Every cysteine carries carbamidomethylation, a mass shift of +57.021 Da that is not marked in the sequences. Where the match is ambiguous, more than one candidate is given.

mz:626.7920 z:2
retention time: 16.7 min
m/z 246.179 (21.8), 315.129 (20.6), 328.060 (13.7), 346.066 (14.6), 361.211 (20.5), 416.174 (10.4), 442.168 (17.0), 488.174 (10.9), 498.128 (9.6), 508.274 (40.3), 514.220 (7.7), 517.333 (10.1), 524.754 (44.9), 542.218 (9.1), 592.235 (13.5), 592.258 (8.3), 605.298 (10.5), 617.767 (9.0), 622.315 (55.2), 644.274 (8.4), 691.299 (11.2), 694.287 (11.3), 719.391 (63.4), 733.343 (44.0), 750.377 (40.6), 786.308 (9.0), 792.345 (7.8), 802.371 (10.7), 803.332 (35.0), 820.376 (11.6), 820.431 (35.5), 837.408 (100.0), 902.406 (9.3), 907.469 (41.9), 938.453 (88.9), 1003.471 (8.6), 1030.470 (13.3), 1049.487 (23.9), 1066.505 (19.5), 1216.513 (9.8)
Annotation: [(246.179, "y2"), (315.129, "b3"), (361.211, "y3"), (416.174, "b4"), (508.274, "y4"), (524.754, "y9-H2O++"), (605.298, "y5-NH3"), (622.315, "y5"), (733.343, "y6-NH3"), (750.377, "y6"), (820.376, "y7-NH3"), (837.408, "y7"), (938.453, "y8"), (1049.487, "y9-NH3"), (1066.505, "y9")]
Call: GEQTSQNFDVK
ID confidence: 0.99
Modifications: none
Molecular formula: C52H81N15O21
Mass error: -2.9 ppm
Backbone bonds with an ion: 8 of 10
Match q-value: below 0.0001
Observed mass: 1251.569 Da
Residues whose order the peaks leave open: G1-E2, V10-K11

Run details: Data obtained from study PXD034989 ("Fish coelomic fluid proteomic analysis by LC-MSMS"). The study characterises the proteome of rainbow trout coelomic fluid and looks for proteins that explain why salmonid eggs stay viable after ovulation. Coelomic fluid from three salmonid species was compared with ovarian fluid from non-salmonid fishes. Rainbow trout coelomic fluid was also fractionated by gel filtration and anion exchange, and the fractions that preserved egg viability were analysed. Enzyme: trypsin. Mass spectrometer: timsTOF Pro.